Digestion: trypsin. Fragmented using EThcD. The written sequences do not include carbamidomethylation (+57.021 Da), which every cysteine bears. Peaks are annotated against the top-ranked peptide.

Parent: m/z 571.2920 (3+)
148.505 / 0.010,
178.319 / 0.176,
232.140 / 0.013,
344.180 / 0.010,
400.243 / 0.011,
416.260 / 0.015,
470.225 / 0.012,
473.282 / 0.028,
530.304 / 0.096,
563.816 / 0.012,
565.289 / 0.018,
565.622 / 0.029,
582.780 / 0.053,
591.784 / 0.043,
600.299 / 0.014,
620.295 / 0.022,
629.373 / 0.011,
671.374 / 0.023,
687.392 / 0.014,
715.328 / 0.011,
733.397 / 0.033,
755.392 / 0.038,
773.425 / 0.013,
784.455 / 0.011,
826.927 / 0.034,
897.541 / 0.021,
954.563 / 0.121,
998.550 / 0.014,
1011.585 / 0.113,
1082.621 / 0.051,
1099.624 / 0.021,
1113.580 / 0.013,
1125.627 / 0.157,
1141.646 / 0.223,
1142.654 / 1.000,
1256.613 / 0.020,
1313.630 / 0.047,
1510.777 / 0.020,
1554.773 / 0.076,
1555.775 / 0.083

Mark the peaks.
y2: 232.140
y4: 416.260
y5: 473.282
y6: 530.304
y7: 629.373
y9: 773.425
z4: 400.243
z12: 998.550
z13: 1113.580
z17^2: 755.392
c6: 600.299
c7: 715.328
c14: 1256.613
c15: 1313.630
c18: 1554.773
z17+H: 1510.777
p-H2O^3: 565.289
p-NH3^3: 565.622
c18 isotope: 1555.775

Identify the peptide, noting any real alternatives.
ADDPALDAVAGSVGGALGR
Assignment confidence: high

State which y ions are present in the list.
y2, y4, y5, y6, y7 and y9.

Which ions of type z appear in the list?
z4, z12, z13 and z17.